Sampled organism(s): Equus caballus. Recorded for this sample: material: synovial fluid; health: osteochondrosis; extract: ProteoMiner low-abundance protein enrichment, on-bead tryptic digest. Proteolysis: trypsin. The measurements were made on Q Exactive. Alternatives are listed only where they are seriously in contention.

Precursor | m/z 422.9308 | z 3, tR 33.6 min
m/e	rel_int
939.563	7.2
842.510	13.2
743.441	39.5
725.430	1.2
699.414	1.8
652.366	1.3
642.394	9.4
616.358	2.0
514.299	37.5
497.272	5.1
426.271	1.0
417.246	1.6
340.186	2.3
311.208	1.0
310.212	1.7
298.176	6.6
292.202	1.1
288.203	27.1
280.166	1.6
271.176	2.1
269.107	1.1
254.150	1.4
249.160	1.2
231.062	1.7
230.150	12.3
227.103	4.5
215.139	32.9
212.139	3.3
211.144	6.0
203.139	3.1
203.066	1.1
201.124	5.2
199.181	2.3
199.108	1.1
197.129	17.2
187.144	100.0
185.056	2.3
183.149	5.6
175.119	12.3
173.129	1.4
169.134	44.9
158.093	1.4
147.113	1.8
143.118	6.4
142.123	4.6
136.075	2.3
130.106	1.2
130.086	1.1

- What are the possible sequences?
  - TLLPVTKPEIR [99%]

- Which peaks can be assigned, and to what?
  [(175.119, "y1"), (288.203, "y2"), (417.246, "y3"), (514.299, "y4"), (642.394, "y5"), (743.441, "y6"), (842.510, "y7"), (939.563, "y8"), (215.139, "b2"), (158.093, "y1-NH3"), (271.176, "y2-NH3"), (497.272, "y4-NH3"), (725.430, "y6-H2O"), (197.129, "b2-H2O"), (310.212, "b3-H2O"), (187.144, "a2"), (173.129, "int VT-CO"), (183.149, "int LP-CO"), (199.108, "int PE-CO"), (201.124, "int VT"), (211.144, "int LP"), (212.139, "int TK-H2O"), (227.103, "int PE"), (230.150, "int TK"), (280.166, "int PVT-H2O"), (298.176, "int PVT"), (340.186, "int PEI"), (426.271, "int PVTK"), (652.366, "int PVTKPE")]